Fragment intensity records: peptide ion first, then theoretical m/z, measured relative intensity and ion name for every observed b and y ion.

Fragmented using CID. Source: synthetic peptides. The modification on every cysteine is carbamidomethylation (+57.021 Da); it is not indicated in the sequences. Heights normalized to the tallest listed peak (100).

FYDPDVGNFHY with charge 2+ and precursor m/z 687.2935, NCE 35
311.139 18 b2
319.140 1 y2
426.166 49 b3
466.208 3 y3
474.714 10 y8^2
523.219 4 b4
532.228 29 y9^2
580.251 3 y4
596.757 16 b10^2
613.759 2 y10^2
637.273 32 y5
638.246 12 b5
736.341 11 y6
737.314 22 b6
794.336 2 b7
851.368 5 y7
908.378 2 b8
948.421 100 y8
1063.448 59 y9
1192.506 2 b10
1226.511 2 y10

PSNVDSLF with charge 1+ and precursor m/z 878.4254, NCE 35
299.135 8 b3
398.203 27 b4
481.229 3 y4
513.230 77 b5
580.298 17 y5
600.262 17 b6
694.341 3 y6
713.346 100 b7

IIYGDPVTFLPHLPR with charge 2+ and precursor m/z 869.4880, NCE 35
272.172 7 y2
385.256 4 y3
390.239 2 b3
490.787 1 y8^2
522.315 2 y4
540.322 1 y9^2
562.287 14 b5
588.848 25 y10^2
619.367 100 y5
646.362 2 y11^2
674.872 9 y12^2
732.452 24 y6
733.906 8 b13^2
756.404 50 y13^2
758.408 10 b7
812.946 3 y14^2
859.456 10 b8
879.520 14 y7
980.568 22 y8
1006.524 15 b9
1079.636 4 y9
1119.609 25 b10
1176.689 77 y10
1291.716 4 y11
1348.737 8 y12
1353.720 6 b12
1466.804 16 b13
1511.801 7 y13

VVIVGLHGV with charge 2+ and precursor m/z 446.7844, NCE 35
199.144 40 b2
213.129 2 y4^2
312.167 25 y3
347.716 18 y7^2
411.297 21 b4
425.251 5 y4
468.318 4 b5
482.272 41 y5
581.402 40 b6
694.425 100 y7
718.461 2 b7
793.493 2 y8

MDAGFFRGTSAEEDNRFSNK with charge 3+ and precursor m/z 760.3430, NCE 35
247.075 11 b2
383.204 50 y6^2
440.717 11 y7^2
495.256 11 y4
505.239 33 y8^2
605.278 6 y10^2
635.780 6 b12^2
648.794 6 y11^2
651.357 6 y5
727.829 11 y13^2
765.400 11 y6
805.880 11 y14^2
825.371 11 b7
879.414 28 y15^2
880.427 22 y7
892.886 11 b16^2
952.948 28 y16^2
966.421 11 b17^2
981.459 44 y17^2
983.440 6 b9
1009.470 39 y8
1009.937 44 b18^2
1016.977 83 y18^2
1066.958 100 b19^2
1074.491 50 y19^2
1138.512 6 y9
1141.510 11 b11
1270.552 17 b12
1514.622 22 b14

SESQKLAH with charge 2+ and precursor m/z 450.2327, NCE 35
156.077 40 y1
217.082 32 b2
227.114 12 y2
234.650 1 y4^2
304.114 4 b3
337.179 2 b6^2
340.198 18 y3
342.195 100 y6^2
372.698 5 b7^2
406.717 9 y7^2
432.173 29 b4
468.293 25 y4
560.267 5 b5
596.352 12 y5
673.352 8 b6
683.383 71 y6
744.389 54 b7
812.426 2 y7

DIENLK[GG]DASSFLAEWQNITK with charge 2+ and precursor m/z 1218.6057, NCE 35
358.161 3 b3
361.245 1 y3
472.204 7 b4
475.287 7 y4
585.288 28 b5
603.346 28 y5
625.332 4 y10^2
668.848 4 y11^2
747.883 2 y13^2
759.875 2 b13^2
789.425 73 y6
824.397 7 b14^2
827.426 26 b6
917.436 1 b15^2
918.468 72 y7
926.465 6 y15^2
942.453 25 b7
981.466 3 b16^2
983.007 15 y16^2
989.505 100 y8
1013.490 13 b8
1038.487 8 b17^2
1040.029 14 y17^2
1095.029 7 b18^2
1100.522 16 b9
1102.589 41 y9
1104.550 18 y18^2
1161.092 53 y19^2
1187.554 36 b10
1249.658 40 y10
1334.622 17 b11
1336.690 51 y11
1423.722 75 y12
1447.706 35 b12
1494.759 63 y13
1518.743 31 b13
1609.786 96 y14
1647.786 32 b14
1833.865 8 b15
1851.924 43 y15
1961.924 10 b16

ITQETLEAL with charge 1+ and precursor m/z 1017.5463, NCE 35
472.240 2 b4
573.288 3 b5
686.372 14 b6
803.415 3 y7
815.415 36 b7
886.452 100 b8
904.462 5 y8

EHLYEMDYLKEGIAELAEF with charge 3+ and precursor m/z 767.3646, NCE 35
295.129 5 y2
366.166 3 y3
479.250 7 y4
541.218 2 b8^2
597.760 4 b9^2
608.293 9 y5
610.332 2 y11^2
661.808 4 b10^2
672.299 2 b5
679.330 9 y6
691.864 2 y12^2
726.329 6 b11^2
749.377 8 y13^2
754.840 4 b12^2
803.339 2 b6
811.382 34 b13^2
846.901 22 b14^2
849.435 1 y8
911.422 76 b15^2
918.366 3 b7
967.964 59 b16^2
978.478 4 y9
1003.482 86 b17^2
1068.004 100 b18^2
1081.430 3 b8
1106.573 3 y10
1194.514 7 b9

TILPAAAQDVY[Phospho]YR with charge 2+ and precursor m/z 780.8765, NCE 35
328.223 2 b3
338.182 1 y2
567.350 3 b6
581.212 5 y3
617.269 100 y10^2
638.387 2 b7
673.811 40 y11^2
680.280 3 y4
766.446 2 b8
795.307 4 y5
923.366 1 y6
980.541 3 b10
994.403 7 y7
1065.440 4 y8
1223.571 1 b11
1233.530 17 y10
1346.614 1 y11

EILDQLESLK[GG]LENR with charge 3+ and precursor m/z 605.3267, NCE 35
243.134 4 b2
266.148 1 y4^2
289.162 8 y2
356.218 3 b3
387.217 32 y5^2
418.204 19 y3
443.759 16 y6^2
487.275 38 y7^2
531.289 40 y4
551.796 19 y8^2
608.338 7 y9^2
672.367 27 y10^2
712.388 5 b6
729.881 100 y11^2
773.426 4 y5
786.423 59 y12^2
928.462 2 b8
973.543 2 y7
1041.546 1 b9

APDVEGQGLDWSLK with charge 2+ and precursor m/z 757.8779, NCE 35
260.197 3 y2
284.124 17 b3
347.229 13 y3
383.193 14 b4
502.264 2 y9^2
512.235 23 b5
533.308 44 y4
566.785 1 y10^2
569.257 6 b6
616.320 3 y11^2
648.335 31 y5
673.833 3 y12^2
697.315 18 b7
722.359 55 y13^2
818.441 63 y7
867.421 12 b9
946.499 14 y8
982.448 43 b10
1003.521 100 y9
1132.563 72 y10
1168.527 10 b11
1231.632 16 y11
1255.559 4 b12
1346.659 14 y12
1368.643 5 b13

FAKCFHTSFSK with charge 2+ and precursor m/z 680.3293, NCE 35
219.113 4 b2
234.145 7 y2
327.657 1 b5^2
347.208 6 b3
381.213 5 y3
427.214 4 y7^2
446.710 2 b7^2
468.245 20 y4
490.226 2 b8^2
507.238 30 b4
563.761 8 b9^2
569.293 33 y5
571.277 100 y9^2
606.795 59 y10^2
654.307 18 b5
706.352 30 y6
791.366 27 b6
853.420 41 y7
892.413 18 b7
979.445 10 b8
1013.451 86 y8
1126.514 17 b9
1141.546 12 y9
1212.583 16 y10
1213.546 18 b10